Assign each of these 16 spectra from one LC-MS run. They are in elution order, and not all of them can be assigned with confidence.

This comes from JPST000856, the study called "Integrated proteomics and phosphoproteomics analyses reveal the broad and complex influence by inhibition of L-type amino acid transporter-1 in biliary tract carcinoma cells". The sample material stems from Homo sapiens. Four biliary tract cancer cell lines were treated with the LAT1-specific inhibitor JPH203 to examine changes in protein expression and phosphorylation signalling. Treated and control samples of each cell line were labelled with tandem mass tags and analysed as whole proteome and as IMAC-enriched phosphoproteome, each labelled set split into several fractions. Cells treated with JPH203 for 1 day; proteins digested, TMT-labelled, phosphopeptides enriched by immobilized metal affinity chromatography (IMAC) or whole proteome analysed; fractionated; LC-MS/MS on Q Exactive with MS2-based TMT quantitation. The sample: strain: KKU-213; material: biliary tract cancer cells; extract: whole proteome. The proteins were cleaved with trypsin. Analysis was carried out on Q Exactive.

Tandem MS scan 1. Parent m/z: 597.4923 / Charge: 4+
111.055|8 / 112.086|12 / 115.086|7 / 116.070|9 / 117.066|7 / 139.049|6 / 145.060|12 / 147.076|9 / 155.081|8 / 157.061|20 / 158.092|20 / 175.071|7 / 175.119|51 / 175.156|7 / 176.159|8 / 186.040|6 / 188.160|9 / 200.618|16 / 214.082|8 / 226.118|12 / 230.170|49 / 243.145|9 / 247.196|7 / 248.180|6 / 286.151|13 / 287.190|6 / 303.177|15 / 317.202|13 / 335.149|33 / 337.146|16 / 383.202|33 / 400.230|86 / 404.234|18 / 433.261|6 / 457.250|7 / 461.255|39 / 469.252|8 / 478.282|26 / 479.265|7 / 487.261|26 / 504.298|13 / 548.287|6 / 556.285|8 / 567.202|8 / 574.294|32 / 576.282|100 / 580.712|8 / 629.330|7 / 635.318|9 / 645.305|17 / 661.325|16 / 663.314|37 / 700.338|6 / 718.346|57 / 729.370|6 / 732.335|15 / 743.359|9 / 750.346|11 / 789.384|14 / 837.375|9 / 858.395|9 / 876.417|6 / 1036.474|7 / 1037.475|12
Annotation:
ion	m/z
imm(R-NH3)	112.086
y1-NH3+	158.092
y1+	175.119
y3++	200.618
whole tag	230.170
y2-NH3+	286.151
y2+	303.177
b1+	317.202
y3-NH3+	383.202
y3+	400.230
b2+	404.234
a3+	433.261
b3+	461.255
y4-H3PO4+	469.252
b4+	548.287
Call: (+229.16)-SSGSRS(+79.97)PS(+79.97)PSGGSGWGS(+79.97)PQR 0.30; (+229.16)-SSGSRS(+79.97)PS(+79.97)PSGGS(+79.97)GWGSPQR 0.15; (+229.16)-SSGSRS(+79.97)PS(+79.97)PS(+79.97)GGSGWGSPQR 0.15; (+229.16)-SSGSRSPS(+79.97)PSGGS(+79.97)GWGS(+79.97)PQR 0.05

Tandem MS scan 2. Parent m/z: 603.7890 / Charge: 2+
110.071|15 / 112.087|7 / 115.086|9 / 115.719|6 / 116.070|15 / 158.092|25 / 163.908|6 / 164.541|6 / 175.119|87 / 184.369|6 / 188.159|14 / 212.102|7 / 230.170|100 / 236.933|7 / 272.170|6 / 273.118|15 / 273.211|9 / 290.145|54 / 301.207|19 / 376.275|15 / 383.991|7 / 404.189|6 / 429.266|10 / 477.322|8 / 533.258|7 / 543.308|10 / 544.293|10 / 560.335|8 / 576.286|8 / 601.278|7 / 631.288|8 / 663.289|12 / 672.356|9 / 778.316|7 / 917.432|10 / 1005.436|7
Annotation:
ion	m/z
imm(R-NH3)	112.087
y1-NH3+	158.092
y1+	175.119
whole tag	230.170
y2-NH3+	273.118
a1+	273.211
y2+	290.145
b1+	301.207
y3+	404.189
b3+	429.266
b4+	544.293
y5+	663.289
b5+	672.356
y6+	778.316
b7+	917.432
Call: (+229.16)-AAGN(+0.98)QMNDR 0.90; (+229.16)-AAGNQMN(+0.98)DR 0.05
Formula: C44[13C]4H80N15[15N]O18S
Intensity explained: 67%
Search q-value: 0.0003
Order taken from the database: A2-G3

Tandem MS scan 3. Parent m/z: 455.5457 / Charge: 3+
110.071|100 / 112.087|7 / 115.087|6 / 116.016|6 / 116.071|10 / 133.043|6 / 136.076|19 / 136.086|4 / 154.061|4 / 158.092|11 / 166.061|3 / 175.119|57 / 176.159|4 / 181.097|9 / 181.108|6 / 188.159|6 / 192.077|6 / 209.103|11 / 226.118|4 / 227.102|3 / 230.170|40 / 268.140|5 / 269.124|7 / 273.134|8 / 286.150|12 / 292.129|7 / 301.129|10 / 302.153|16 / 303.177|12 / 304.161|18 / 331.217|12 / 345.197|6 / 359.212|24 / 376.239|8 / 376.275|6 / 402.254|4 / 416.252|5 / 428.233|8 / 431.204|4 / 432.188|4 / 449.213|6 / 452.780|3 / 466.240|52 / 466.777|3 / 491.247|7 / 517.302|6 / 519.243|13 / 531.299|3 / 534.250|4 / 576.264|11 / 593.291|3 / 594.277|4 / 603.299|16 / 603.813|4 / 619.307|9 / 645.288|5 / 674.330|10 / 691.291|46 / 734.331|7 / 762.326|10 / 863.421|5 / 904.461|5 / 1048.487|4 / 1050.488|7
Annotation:
ion	m/z
imm(H)	110.071
imm(R-NH3)	112.087
imm(C(cam))	133.043
imm(Y)	136.076
y1-NH3+	158.092
y1+	175.119
int AH-CO	181.108
int AH	209.103
whole tag	230.170
int HY-CO	273.134
y2-NH3+	286.150
int YQ	292.129
int HY	301.129
y4++	302.153
y2+	303.177
a1+	331.217
b1+	359.212
y3-NH3+	449.213
y3+	466.240
a2+	491.247
b2+	519.243
b3+	576.264
y4+	603.299
y5+	674.330
b4+	691.291
a5+	734.331
b5+	762.326
Call: (+229.16)-EC(+57.02)GN(+0.98)AHYQR 0.99
Formula: C53[13C]4H86N17[15N]O19S
Intensity explained: 72%
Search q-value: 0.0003
Order taken from the database: none

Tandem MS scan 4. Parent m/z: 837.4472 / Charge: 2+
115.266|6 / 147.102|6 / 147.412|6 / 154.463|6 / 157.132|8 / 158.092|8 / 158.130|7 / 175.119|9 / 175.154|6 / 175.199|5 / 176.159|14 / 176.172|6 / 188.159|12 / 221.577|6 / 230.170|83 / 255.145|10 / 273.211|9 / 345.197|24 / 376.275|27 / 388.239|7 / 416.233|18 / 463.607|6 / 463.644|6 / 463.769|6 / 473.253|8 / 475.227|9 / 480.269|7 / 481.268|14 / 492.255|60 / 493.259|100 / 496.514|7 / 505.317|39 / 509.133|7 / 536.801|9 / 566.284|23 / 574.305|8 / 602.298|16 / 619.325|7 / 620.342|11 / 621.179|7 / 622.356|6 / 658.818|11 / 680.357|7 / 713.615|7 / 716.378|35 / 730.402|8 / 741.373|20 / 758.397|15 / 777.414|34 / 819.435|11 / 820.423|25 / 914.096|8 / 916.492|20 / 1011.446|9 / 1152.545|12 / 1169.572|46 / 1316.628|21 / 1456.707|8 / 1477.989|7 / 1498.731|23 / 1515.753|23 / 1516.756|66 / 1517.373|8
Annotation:
ion	m/z
whole tag	230.170
y1+	376.275
a2+	388.239
b2+	416.233
b3+	473.253
y2+	505.317
y7++	536.801
a4+	574.305
b4+	602.298
y3+	620.342
a5+	730.402
b5-NH3+	741.373
b5+	758.397
y5+	819.435
y6+	916.492
b9-NH3+	1152.545
b9+	1169.572
Call: (+229.16)-GEGERPAQN(+0.98)EK(+229.16) 0.99
Formula: C64[13C]8H118N18[15N]2O25
Intensity explained: 34%
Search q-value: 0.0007
Order taken from the database: G1-E2, A7-Q8

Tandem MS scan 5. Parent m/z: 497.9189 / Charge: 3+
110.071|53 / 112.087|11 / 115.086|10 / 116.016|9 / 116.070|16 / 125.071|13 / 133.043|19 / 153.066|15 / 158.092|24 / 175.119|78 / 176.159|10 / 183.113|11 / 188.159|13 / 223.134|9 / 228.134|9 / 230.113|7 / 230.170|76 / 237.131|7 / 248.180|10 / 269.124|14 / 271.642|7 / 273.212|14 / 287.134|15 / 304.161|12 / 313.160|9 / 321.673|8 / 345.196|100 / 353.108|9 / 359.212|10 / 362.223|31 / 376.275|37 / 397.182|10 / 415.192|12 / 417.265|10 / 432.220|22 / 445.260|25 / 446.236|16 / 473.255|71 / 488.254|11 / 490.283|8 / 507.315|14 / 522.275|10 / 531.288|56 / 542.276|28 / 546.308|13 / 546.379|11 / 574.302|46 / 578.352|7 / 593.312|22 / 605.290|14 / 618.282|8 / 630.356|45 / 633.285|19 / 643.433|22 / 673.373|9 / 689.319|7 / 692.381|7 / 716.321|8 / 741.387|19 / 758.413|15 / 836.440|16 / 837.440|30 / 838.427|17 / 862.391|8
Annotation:
ion	m/z
imm(R-NH3)	112.087
imm(C(cam))	133.043
y1-NH3+	158.092
y1+	175.119
int QV	228.134
int TQ	230.113
whole tag	230.170
y2-NH3+	287.134
y2+	304.161
b1+	345.196
y3-NH3+	415.192
y3+	432.220
a2+	445.260
b2+	473.255
y4+	531.288
a3+	605.290
y5+	630.356
b3+	633.285
b4-H2O+	716.321
y6-NH3+	741.387
y6+	758.413
b5+	862.391
Call: (+229.16)-N(+0.98)QC(+57.02)TQVVQER 0.98
Formula: C57[13C]4H103N18[15N]O22S
Intensity explained: 51%
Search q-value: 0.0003
Order taken from the database: none

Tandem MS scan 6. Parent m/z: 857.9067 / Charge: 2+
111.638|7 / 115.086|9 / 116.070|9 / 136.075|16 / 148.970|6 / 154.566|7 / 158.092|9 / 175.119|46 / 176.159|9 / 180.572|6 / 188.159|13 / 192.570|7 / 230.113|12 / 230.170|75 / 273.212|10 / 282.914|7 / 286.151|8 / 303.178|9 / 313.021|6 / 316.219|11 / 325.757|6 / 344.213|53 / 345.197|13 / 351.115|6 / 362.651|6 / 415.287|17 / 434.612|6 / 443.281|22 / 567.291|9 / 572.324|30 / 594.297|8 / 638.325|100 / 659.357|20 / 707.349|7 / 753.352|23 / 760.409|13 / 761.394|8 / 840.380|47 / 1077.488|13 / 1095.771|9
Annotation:
ion	m/z
imm(Y)	136.075
y1-NH3+	158.092
y1+	175.119
int TQ	230.113
whole tag	230.170
y2-NH3+	286.151
y2+	303.178
a1+	316.219
b1+	344.213
a2+	415.287
b2+	443.281
y4+	567.291
b3+	572.324
y5+	638.325
b4+	659.357
y6+	753.352
b5+	760.409
y7+	840.380
b8+	1077.488
Call: (+229.16)-NVESTN(+0.98)SN(+0.98)AYTQR 0.98
Formula: C67[13C]4H112N19[15N]O29
Intensity explained: 76%
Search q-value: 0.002
Order taken from the database: Y10-T11

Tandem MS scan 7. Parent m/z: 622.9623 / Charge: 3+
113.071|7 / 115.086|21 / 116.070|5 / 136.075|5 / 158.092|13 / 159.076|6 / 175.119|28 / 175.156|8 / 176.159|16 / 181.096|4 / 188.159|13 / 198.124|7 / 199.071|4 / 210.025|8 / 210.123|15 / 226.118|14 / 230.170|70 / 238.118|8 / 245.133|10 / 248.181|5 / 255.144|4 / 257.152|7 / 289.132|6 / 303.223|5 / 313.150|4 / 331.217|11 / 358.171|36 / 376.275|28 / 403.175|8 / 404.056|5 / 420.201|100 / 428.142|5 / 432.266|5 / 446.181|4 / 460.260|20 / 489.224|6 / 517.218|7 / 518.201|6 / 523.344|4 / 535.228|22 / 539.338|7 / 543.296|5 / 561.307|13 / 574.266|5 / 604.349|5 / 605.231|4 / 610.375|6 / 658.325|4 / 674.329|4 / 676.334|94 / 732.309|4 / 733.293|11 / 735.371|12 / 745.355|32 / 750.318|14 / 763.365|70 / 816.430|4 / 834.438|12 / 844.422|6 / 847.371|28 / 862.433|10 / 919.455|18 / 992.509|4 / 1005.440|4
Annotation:
ion	m/z
y1-NH3+	158.092
int GT	159.076
y1+	175.119
int PQ-CO	198.124
int PQ	226.118
whole tag	230.170
y2-NH3+	289.132
a1+	303.223
int PQS	313.150
b1+	331.217
y4-NH3+	403.175
y4+	420.201
a2+	432.266
b2+	460.260
y5-NH3+	518.201
y5+	535.228
b3-H2O+	543.296
b3+	561.307
y6-NH3+	605.231
b4-H2O+	658.325
b4+	676.334
y7-H2O+	732.309
y7-NH3+	733.293
a5+	735.371
b5-H2O+	745.355
y7+	750.318
b5+	763.365
a6+	834.438
b6-H2O+	844.422
y8+	847.371
b6+	862.433
b7+	919.455
y10+	1005.440
Call: (+229.16)-TETDSVGTPQSN(+0.98)GGMR 0.99
Formula: C71[13C]4H124N21[15N]O31S
Intensity explained: 71%
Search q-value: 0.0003
Order taken from the database: Q10-S11, G13-M15

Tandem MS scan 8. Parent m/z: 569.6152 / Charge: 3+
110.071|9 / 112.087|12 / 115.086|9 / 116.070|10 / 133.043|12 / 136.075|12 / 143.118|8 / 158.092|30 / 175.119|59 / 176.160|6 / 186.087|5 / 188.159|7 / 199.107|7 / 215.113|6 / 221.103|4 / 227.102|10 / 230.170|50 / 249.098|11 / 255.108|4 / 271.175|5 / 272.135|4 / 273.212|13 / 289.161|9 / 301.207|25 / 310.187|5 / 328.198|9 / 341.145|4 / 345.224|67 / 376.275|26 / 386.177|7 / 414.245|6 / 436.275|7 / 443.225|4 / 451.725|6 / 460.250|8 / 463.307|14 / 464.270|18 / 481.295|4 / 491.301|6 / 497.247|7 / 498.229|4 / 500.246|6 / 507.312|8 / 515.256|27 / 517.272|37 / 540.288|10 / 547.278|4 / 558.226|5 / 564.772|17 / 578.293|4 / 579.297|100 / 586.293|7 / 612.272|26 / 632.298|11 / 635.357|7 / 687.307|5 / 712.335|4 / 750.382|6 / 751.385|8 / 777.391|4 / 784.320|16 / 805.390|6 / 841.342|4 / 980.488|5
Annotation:
ion	m/z
imm(R-NH3)	112.087
imm(Y)	136.075
y1-NH3+	158.092
y1+	175.119
int PE-CO	199.107
int PE	227.102
whole tag	230.170
y2-NH3+	271.175
int RN(+0.98)	272.135
a1+	273.212
b1+	301.207
y3-NH3+	328.198
int PEN	341.145
y3+	345.224
int NRN(+0.98)	386.177
a2+	436.275
y4-NH3+	443.225
y8++	451.725
y4+	460.250
b2+	464.270
int PENR	497.247
y5-NH3+	500.246
y5+	517.272
y10++	564.772
b3+	579.297
int PENRN(+0.98)	612.272
y6+	632.298
b5+	805.390
Call: (+229.16)-AYDPENRN(+0.98)GN(+0.98)GLR 0.99
Formula: C68[13C]4H112N21[15N]O26
Intensity explained: 66%
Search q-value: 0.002
Order taken from the database: P4-E5, N6-R7, G11-L12

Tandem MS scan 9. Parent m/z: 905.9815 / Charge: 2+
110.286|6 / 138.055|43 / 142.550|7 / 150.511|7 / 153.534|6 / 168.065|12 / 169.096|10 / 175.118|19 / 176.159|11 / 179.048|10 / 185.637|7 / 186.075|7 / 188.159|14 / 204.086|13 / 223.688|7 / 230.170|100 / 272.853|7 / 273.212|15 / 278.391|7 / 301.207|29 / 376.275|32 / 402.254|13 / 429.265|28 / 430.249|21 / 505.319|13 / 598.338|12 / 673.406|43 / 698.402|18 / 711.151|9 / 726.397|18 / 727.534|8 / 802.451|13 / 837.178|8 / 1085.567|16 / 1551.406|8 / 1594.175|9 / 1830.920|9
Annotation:
ion	m/z
whole tag	230.170
a1+	273.212
b1+	301.207
y1+	376.275
a2+	402.254
b2+	430.249
y2+	505.319
b4+	598.338
y4+	673.406
a5+	698.402
b5+	726.397
y5+	802.451
y8+	1085.567
Call: (+229.16)-AQ(+0.98)PAQPADEPAEK(+229.16) 0.95
Formula: C73[13C]8H129N17[15N]2O27
Intensity explained: 56%
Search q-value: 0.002
Order taken from the database: P3-A4, P6-D8, P10-A11

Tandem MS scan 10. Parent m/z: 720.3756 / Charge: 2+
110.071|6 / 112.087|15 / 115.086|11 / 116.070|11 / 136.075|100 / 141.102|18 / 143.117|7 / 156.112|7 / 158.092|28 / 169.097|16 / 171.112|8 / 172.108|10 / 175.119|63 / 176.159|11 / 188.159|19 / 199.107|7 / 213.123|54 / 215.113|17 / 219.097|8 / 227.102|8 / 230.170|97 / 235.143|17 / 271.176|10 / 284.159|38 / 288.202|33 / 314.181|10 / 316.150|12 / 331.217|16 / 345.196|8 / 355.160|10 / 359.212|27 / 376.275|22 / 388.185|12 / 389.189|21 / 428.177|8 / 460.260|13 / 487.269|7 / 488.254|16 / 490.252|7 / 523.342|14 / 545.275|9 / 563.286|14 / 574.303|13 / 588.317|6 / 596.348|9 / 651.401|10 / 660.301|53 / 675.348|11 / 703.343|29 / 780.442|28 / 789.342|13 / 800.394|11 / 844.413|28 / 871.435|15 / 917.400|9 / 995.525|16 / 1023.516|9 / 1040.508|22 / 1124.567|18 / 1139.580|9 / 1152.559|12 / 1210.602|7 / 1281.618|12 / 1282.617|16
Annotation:
ion	m/z
whole tag	230.170
a1+	331.217
b1+	359.212
y1+	376.275
a2+	460.260
b2+	488.254
y2+	523.342
b3+	545.275
y3+	651.401
b4+	660.301
y4+	780.442
b5+	789.342
b6+	917.400
Call: (+229.16)-EEGN(+0.98)EQFK(+229.16) 0.99
Formula: C57[13C]8H100N12[15N]2O22
Intensity explained: 27%
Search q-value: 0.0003
Order taken from the database: none

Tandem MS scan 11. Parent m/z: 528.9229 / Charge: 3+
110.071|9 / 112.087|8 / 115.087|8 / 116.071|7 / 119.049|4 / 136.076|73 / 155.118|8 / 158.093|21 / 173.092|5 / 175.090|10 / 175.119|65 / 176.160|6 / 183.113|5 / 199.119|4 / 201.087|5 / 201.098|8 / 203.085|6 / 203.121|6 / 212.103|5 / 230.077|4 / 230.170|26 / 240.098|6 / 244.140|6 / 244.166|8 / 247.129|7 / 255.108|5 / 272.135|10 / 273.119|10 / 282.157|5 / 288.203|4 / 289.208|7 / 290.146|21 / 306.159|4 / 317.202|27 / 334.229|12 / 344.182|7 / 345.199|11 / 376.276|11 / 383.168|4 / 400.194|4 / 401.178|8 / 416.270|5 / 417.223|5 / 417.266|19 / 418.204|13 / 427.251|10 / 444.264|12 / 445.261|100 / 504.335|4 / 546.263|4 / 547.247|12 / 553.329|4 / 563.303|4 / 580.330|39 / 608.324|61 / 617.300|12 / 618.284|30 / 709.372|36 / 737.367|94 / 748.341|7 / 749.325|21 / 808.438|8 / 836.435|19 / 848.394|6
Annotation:
ion	m/z
imm(R-NH3)	112.087
imm(Y)	136.076
y1-NH3+	158.093
int AE-CO	173.092
int MA-CO	175.090
y1+	175.119
int AE	201.087
int MA	203.085
whole tag	230.170
y2-H2O+	272.135
y2-NH3+	273.119
a1+	289.208
y2+	290.146
b1+	317.202
y3-H2O+	400.194
y3-NH3+	401.178
a2+	417.266
y3+	418.204
b2-H2O+	427.251
b2+	445.261
y4+	547.247
a3+	580.330
b3+	608.324
y5+	618.284
a4+	709.372
b4+	737.367
y6+	749.325
a5+	808.438
b5+	836.435
y7+	848.394
Call: (+229.16)-SQYEVMAEQN(+0.98)R 0.98
Formula: C63[13C]4H106N17[15N]O24S
Intensity explained: 78%
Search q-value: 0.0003
Order taken from the database: none

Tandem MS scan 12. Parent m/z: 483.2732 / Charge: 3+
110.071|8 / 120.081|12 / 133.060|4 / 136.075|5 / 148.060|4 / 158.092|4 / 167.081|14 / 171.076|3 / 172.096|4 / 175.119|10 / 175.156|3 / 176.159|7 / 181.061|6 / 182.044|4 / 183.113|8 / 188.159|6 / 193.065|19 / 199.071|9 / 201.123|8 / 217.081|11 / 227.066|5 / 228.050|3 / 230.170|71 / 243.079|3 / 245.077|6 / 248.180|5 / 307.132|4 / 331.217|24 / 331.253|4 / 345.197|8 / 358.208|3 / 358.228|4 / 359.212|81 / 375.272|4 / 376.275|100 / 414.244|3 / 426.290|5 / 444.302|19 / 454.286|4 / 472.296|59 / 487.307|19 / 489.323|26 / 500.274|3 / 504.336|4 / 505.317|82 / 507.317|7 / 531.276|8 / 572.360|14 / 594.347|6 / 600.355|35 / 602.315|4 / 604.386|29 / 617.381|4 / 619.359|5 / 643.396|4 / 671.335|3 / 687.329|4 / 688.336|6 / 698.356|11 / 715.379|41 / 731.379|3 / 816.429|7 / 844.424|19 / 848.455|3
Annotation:
ion	m/z
int N(+0.98)E-CO	217.081
int N(+0.98)E-H2O	227.066
whole tag	230.170
int N(+0.98)E	245.077
a1+	331.217
y4-H2O++	358.208
b1+	359.212
y1+	376.275
a2+	444.302
b2-H2O+	454.286
b2+	472.296
y2-H2O+	487.307
y2+	505.317
a3+	572.360
b3+	600.355
y3+	604.386
b4-NH3+	698.356
b4+	715.379
a5+	816.429
b5+	844.424
y5+	848.455
Call: (+229.16)-ELQN(+0.98)EVEK(+229.16) 0.99
Formula: C57[13C]8H108N12[15N]2O22
Intensity explained: 71%
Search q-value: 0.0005
Order taken from the database: none

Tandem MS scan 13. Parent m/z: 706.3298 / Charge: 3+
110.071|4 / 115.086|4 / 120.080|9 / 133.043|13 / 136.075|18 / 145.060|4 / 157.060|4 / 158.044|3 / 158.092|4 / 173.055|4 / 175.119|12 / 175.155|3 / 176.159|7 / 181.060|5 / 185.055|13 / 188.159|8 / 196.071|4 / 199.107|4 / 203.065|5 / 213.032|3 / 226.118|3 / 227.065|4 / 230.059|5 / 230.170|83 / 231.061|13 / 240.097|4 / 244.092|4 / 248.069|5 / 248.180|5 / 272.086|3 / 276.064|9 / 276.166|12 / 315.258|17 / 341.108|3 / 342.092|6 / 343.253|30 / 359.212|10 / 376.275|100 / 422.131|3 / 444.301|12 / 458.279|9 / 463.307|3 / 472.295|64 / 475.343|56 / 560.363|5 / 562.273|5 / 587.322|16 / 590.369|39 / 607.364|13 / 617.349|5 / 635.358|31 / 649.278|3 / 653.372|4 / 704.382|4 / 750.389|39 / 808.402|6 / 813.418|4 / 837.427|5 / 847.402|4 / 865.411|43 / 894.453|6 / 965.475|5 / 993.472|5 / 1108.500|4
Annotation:
ion	m/z
imm(C(cam))	133.043
imm(Y)	136.075
int GS	145.060
int DG	173.055
int N(+0.98)D-CO	203.065
int SC(+57.02)-H2O	230.059
whole tag	230.170
int N(+0.98)D	231.061
int DQ	244.092
int SC(+57.02)	248.069
int C(+57.02)D	276.064
a1+	315.258
b1+	343.253
y1+	376.275
a2+	444.301
b2+	472.295
y2+	475.343
y3+	590.369
a3+	607.364
b3-H2O+	617.349
b3+	635.358
b4+	750.389
y5+	837.427
b5-H2O+	847.402
b5+	865.411
y6+	894.453
a6+	965.475
b6+	993.472
b7+	1108.500
Call: (+229.16)-IEYN(+0.98)DQN(+0.98)DGSC(+57.02)DVK(+229.16) 0.95
Formula: C82[13C]8H139N19[15N]2O35S
Intensity explained: 76%
Order taken from the database: S10-C11

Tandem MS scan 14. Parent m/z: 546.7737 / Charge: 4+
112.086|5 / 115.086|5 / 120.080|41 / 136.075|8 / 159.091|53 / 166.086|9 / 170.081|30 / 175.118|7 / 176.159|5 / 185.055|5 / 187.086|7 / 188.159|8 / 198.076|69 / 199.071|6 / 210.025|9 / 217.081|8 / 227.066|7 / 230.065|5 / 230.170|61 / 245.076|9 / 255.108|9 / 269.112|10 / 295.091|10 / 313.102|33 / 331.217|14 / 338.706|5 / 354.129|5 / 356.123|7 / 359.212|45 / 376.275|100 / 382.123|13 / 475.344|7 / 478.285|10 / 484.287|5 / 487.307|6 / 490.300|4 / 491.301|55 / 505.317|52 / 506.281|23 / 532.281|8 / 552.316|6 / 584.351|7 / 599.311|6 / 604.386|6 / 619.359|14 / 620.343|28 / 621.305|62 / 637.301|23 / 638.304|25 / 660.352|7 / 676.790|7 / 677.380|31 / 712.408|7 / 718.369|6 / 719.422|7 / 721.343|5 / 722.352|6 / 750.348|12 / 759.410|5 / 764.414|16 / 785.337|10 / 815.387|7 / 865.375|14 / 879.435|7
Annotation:
ion	m/z
imm(R-NH3)	112.086
imm(F)	120.080
whole tag	230.170
a1+	331.217
b1+	359.212
y1+	376.275
a2+	478.285
int DRLV	484.287
y2-H2O+	487.307
y2+	505.317
b2+	506.281
y7++	552.316
y3+	620.343
b3+	621.305
y9++	660.352
b9++	676.790
a4+	722.352
b4+	750.348
b5+	865.375
Call: (+229.16)-EFDEDSEDRLVN(+0.98)EK(+229.16) 0.98
Formula: C87[13C]8H148N20[15N]2O36
Intensity explained: 46%
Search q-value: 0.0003
Order taken from the database: S6-E7, D8-R9, L10-V11

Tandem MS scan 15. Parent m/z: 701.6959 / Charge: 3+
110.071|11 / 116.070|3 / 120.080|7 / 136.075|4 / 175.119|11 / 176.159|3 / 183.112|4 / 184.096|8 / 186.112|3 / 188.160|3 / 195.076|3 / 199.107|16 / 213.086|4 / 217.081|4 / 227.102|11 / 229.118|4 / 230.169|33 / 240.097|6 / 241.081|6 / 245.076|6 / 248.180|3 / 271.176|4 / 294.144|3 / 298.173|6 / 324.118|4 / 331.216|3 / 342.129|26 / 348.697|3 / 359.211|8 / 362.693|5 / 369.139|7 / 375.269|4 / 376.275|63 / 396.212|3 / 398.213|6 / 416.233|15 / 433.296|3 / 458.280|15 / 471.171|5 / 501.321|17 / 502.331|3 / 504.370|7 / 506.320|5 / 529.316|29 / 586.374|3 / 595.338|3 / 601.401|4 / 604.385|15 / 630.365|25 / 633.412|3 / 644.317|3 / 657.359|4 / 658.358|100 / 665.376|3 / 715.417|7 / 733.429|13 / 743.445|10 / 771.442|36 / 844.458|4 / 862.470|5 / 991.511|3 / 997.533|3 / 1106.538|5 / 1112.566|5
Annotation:
ion	m/z
int PE-CO	199.107
int ED-CO	217.081
int PE	227.102
whole tag	230.169
int ED	245.076
int PED-H2O	324.118
a1+	331.216
int PED	342.129
b1+	359.211
y1+	376.275
b2+	416.233
int PEDE	471.171
a3+	501.321
b3+	529.316
y2-H2O+	586.374
y2+	604.385
a4+	630.365
b4+	658.358
y3-H2O+	715.417
y3+	733.429
a5+	743.445
b5+	771.442
y4-H2O+	844.458
y4+	862.470
y5+	991.511
b7+	997.533
y6+	1106.538
b8+	1112.566
Call: (+229.16)-EGLELPEDEEEK(+100.02)K(+229.16) 0.90
Formula: C85[13C]8H149N17[15N]2O35
Intensity explained: 73%
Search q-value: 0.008
Order taken from the database: P6-E7

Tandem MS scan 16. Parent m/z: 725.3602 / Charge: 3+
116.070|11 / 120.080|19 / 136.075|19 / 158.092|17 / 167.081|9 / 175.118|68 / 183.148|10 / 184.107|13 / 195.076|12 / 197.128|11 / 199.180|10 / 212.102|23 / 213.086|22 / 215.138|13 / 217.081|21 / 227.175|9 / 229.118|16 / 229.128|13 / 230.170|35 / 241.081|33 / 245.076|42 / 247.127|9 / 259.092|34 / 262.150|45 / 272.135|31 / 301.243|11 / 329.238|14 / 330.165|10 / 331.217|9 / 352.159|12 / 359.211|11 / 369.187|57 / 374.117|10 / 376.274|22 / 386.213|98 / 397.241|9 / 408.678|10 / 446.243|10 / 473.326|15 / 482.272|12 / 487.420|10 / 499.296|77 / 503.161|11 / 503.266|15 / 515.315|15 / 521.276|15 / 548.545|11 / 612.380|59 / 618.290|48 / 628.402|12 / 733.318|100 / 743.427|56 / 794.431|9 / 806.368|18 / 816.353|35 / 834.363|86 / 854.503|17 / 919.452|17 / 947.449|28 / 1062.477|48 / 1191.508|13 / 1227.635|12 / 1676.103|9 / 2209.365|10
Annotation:
ion	m/z
y1-NH3+	158.092
y1+	175.118
int PN-CO	184.107
int TI-H2O	197.128
int LI-CO	199.180
int PN	212.102
int TI	215.138
int DT	217.081
int LI	227.175
int ID	229.118
whole tag	230.170
int EE-H2O	241.081
int DE	245.076
int EE	259.092
y2-NH3+	272.135
int DTI	330.165
a1+	331.217
b1+	359.211
y3-NH3+	369.187
int DEE	374.117
y3+	386.213
b2+	446.243
y4-NH3+	482.272
y4+	499.296
int DEEE	503.161
b3+	503.266
y5+	612.380
b4+	618.290
b5+	733.318
a6+	806.368
b6-H2O+	816.353
b6+	834.363
y7+	854.503
a7+	919.452
b7+	947.449
b8+	1062.477
b9+	1191.508
Call: (+229.16)-ESGN(+0.98)DTIDEEELILPNR 0.99
Formula: C88[13C]4H149N22[15N]O37
Intensity explained: 73%
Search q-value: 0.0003
Order taken from the database: E11-L12, P15-N16